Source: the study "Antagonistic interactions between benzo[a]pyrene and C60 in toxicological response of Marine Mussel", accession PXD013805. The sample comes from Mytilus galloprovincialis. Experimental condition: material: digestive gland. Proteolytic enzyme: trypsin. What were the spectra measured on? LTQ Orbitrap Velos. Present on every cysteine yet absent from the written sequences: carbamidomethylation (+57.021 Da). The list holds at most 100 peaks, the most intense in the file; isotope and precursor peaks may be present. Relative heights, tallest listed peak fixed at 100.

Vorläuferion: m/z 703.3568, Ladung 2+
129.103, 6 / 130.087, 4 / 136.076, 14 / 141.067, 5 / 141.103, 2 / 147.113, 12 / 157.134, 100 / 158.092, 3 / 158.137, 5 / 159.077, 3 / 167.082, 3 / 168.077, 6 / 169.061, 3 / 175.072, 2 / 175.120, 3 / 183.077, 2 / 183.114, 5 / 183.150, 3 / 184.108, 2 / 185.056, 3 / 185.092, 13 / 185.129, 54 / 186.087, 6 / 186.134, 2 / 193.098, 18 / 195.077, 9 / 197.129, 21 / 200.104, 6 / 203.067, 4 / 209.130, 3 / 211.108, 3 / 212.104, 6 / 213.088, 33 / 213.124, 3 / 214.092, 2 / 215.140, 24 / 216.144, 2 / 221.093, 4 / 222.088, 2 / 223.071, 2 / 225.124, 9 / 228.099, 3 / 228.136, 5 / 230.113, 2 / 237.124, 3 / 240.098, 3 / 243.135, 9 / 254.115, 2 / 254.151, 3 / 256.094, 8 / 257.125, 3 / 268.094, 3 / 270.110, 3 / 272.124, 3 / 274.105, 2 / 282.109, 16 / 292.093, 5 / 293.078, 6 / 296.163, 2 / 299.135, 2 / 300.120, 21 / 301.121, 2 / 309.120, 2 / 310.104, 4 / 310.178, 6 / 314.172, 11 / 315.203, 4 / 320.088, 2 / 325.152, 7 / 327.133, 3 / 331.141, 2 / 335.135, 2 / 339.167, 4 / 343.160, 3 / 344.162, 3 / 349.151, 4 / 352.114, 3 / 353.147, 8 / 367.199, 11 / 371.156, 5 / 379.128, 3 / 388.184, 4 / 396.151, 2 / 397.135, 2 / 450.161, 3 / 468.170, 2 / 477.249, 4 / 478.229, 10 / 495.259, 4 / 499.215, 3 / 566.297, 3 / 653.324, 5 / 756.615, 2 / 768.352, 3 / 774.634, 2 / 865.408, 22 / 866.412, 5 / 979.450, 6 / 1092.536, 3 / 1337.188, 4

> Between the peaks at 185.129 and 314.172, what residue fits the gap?
The spacing of 129.043 matches glutamate (E), whose residue mass is 129.043.

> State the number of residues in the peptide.
It contains 13 residues.

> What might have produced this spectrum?
  AIELNPDSAQGYK (confidence 99%)

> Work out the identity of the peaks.
- y1, 147.113
- y2, 310.178
- y3, 367.199
- y4, 495.259
- y5, 566.297
- y6, 653.324
- y7, 768.352
- y8, 865.408
- y9, 979.450
- y10, 1092.536
- b2, 185.129
- b3, 314.172
- y1-18, 129.103
- y1-17, 130.087
- y4-18, 477.249
- y4-17, 478.229
- b3-18, 296.163
- a2, 157.134
- internal-DSA-18, 256.094
- internal-AQG, 257.125
- internal-DSA, 274.105
- internal-PDS-18, 282.109
- internal-PDS, 300.120
- internal-NPD, 327.133
- internal-QGY, 349.151
- internal-PDSA, 371.156
- internal-PDSAQ, 499.215
- imm(Y), 136.076
- a2 iso1, 158.137
- b2 iso1, 186.134
- internal-PDS iso1, 301.121
- y8 iso1, 866.412